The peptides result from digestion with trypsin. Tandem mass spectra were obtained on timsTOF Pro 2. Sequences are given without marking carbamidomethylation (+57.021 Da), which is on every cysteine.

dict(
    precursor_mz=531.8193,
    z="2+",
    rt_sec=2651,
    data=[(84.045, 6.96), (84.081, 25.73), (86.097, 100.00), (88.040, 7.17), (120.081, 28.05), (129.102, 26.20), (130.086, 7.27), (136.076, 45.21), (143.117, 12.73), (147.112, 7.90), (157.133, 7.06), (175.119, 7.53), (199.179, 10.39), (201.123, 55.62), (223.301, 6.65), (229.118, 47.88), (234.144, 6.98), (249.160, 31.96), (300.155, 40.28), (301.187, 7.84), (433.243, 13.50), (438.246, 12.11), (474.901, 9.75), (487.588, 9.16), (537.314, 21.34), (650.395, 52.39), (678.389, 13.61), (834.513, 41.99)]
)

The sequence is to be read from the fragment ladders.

For precursor m/z 531.8193 and charge 2+: neutral mass 1061.624 Da.

Here is the y series, read from the C-terminus and starting from water plus a proton (19.018):
y1 147.112: +128.094 = K
y3 301.187: +154.075 = possibly G + P (order not shown)
y4 438.246: +137.059 = H
y5 537.314: +99.068 = V
y6 650.395: +113.081 = L/I
y8 834.513: +184.118 = possibly A + L/I (order not shown)
Beyond the last y ion, up to the whole peptide (MH+): 228.12 = possibly D + L/I, or E + V (order not shown)

From the N-terminus, the b series, with one proton (1.007) as its origin:
b2 229.118: +228.111 = possibly D + L/I, or E + V, or M + P (order not shown)
b3 300.155: +71.037 = A

Joining the ladders at b 300.155 and y 650.395: 113.09 = L/I

That gives [228.111]ALLVH[154.075]K; these steps do not settle the rest. L is written for L/I.

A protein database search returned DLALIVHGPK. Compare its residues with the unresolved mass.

228.111 = DL (calculated 228.111)
154.075 = GP (calculated 154.074)
The peptide's calculated mass is 1061.623 Da.

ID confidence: near certain
Peak assignments: 84.081 (immonium K-NH3); 86.097 (immonium L/I); 88.040 (a1); 129.102 (y1-H2O); 130.086 (y1-NH3); 147.112 (y1); 201.123 (a2); 229.118 (b2); 300.155 (b3); 301.187 (y3); 438.246 (y4); 537.314 (y5); 650.395 (y6); 834.513 (y8)